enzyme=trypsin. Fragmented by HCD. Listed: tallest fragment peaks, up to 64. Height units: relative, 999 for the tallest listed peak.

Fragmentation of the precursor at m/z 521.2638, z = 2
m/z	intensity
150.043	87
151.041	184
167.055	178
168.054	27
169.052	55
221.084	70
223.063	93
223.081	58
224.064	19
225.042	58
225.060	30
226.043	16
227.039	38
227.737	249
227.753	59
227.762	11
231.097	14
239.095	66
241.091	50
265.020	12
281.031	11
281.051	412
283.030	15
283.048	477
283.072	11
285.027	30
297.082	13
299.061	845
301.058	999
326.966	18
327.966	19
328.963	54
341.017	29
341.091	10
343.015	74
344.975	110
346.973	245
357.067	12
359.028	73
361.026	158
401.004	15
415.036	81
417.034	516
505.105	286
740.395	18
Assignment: TEAPAAGPEAK (60%) or something unlisted (40%)
Precursor neutral mass: 1040.513 Da
Matched peaks: 231.097 [b2+], 740.395 [y8+]